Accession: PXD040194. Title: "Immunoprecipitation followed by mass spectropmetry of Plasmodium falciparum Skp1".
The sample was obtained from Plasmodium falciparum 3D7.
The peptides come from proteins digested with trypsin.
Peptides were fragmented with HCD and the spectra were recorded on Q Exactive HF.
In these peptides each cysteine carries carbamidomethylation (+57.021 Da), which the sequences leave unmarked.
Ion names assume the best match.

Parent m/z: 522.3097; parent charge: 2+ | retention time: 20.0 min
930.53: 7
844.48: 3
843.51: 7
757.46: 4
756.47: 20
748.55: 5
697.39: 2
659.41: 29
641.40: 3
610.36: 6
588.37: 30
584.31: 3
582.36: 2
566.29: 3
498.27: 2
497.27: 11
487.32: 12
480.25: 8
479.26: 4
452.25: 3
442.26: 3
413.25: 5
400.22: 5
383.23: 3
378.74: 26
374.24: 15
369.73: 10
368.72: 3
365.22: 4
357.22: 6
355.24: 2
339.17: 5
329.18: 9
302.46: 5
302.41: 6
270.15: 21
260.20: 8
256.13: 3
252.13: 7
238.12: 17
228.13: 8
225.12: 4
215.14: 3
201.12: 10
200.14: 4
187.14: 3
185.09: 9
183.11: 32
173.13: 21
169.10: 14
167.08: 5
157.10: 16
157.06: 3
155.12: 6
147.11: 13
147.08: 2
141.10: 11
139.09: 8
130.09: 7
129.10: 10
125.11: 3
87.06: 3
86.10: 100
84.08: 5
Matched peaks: 147.11 y1, 374.24 y3, 487.32 y4, 930.53 y8, 201.12 b2, 329.18 b3, 442.26 b4, 129.10 y1-H2O, 130.09 y1-NH3, 357.22 y3-NH3, 413.25 y7-H2O++, 183.11 b2-H2O, 173.13 a2, 84.08 Imm-K-NH3, 86.10 Imm-L/I, 87.06 Imm-N
Candidates, best first:
1. ISQLDIINK, 0.90
Theoretical neutral mass: 1042.6023 Da | Explained intensity: 41% | Bonds covered: 7 of 8 | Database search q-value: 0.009 | Protein: Exoribonuclease II (PF3D7_0906000, C0H520) | Taxon: Plasmodium falciparum | Neutral mass: 1042.605 Da | Residues whose order the peaks leave open: I7-N8